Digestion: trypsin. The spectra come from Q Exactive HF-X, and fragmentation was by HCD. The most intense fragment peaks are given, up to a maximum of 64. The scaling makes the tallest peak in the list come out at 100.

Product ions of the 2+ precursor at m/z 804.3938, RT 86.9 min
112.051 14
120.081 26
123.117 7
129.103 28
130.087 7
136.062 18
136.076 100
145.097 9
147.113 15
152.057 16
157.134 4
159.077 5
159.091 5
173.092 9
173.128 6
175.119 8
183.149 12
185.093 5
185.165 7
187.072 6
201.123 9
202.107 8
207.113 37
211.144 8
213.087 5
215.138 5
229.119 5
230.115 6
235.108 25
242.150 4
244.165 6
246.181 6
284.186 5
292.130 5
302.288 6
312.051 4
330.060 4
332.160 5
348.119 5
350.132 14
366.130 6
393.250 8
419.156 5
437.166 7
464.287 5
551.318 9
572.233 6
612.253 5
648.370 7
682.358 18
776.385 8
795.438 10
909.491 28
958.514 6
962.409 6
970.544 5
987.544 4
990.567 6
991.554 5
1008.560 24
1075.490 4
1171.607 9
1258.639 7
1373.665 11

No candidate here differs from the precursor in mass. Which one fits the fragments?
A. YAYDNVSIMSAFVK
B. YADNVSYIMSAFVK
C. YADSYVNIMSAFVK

Choice C (YADSYVNIMSAFVK). Matched fragment ions of the b and y series: 9 for A, 12 for B and 15 for C.

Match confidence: 0.99
Fragment matches:
* 120.081 = F immonium
* 129.103 = y1-H2O
* 130.087 = y1-NH3
* 136.076 = Y immonium
* 147.113 = y1
* 159.077 = internal SA
* 187.072 = internal AD
* 207.113 = a2
* 235.108 = b2
* 246.181 = y2
* 348.119 = internal DSY-H2O
* 350.132 = b3
* 366.130 = internal DSY
* 393.250 = y3
* 419.156 = b4-H2O
* 437.166 = b4
* 464.287 = y4
* 551.318 = y5
* 682.358 = y6
* 795.438 = y7
* 909.491 = y8
* 1008.560 = y9
* 1171.607 = y10
* 1258.639 = y11
* 1373.665 = y12